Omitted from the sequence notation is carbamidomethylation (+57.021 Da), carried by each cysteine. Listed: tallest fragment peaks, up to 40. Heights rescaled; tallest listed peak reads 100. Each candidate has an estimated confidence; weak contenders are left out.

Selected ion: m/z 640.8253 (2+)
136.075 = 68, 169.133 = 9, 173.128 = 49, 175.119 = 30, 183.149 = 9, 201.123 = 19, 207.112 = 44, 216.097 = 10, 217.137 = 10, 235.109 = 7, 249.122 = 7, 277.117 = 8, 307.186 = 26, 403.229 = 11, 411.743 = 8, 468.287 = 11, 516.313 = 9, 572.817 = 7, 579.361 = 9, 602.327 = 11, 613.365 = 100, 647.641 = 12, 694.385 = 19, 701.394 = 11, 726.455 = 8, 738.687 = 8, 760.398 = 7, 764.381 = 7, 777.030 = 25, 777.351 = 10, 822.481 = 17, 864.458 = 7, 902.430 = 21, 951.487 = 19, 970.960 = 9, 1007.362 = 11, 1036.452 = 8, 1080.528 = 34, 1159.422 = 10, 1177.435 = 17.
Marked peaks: y1 +R 175.12, y5 602.33, y6 +V 701.39, y7 +Y 864.46, y8 +S 951.49, y9 +E 1080.53, b2 +TV 201.12, a2 173.13, imm Y 136.08
Sequence: TVESYVQEAVR
Certainty: near certain, 99%
Elemental formula: C55H89N15O20; Theoretical neutral mass: 1279.6408 Da; Precursor error: -3.7 ppm; Matched intensity: 34%; Order taken from the database: T1-V2, Q7-V10
Looks chimeric with: SQSSHSYDDSTLPLIDR [z=3] - b2 216.10, y3 403.23, y4 516.31, y5 613.37, y6 726.46, b9 1007.36

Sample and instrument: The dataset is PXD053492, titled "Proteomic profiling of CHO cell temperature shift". Species of origin: Cricetulus griseus. Recorded for this sample: strain: CHO-K1 (monoclonal antibody producing); material: cells; medium: SFM-II; treatment: temperature shift to 31 °C. Enzyme: trypsin. Precursors were fragmented using HCD; instrument: Orbitrap Eclipse.